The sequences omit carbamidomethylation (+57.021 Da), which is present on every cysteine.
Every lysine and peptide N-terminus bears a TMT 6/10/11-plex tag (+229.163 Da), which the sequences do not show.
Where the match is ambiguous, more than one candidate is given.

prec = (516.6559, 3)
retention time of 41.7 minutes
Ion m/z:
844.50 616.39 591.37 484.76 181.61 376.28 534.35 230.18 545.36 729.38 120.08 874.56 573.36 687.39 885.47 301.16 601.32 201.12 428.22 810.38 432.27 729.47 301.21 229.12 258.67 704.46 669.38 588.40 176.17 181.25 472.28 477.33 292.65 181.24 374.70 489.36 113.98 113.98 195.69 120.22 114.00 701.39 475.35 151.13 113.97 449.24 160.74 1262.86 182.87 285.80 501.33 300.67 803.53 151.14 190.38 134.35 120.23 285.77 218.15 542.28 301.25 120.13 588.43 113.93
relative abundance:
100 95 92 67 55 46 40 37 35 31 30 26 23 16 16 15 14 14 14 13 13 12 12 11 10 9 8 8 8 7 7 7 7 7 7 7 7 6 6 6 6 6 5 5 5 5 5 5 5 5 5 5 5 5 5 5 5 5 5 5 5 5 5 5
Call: TTLAIDIGGTK, probability 99%
Mods: only the fixed ones
Chemical formula: C63[13C]8H124N14[15N]2O21
Monoisotopic mass: 1546.9336 Da
Mass error: +7.9 ppm
Backbone bonds with an ion: 9 of 10
Source protein: N-acetylmannosamine kinase (nanK, Q8X9H0)
Precursor neutral mass: 1546.946 Da
Order not fixed by the main ion series: T1-T2
What each peak is: {"y3-H2O++": 258.67, "y1": 376.28, "b2": 432.27, "y2": 477.33, "y3": 534.35, "b3": 545.36, "y4-H2O": 573.36, "a4": 588.40, "y4": 591.37, "b4": 616.39, "y5": 704.46, "b5": 729.47, "b6": 844.50}

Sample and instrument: Sample: Escherichia coli. Recorded for this sample: strain: DH5-alpha; material: cell lysate digest; medium: LB broth. Enzymatic digestion was performed using trypsin. Instrument: Orbitrap Fusion; fragmentation: HCD.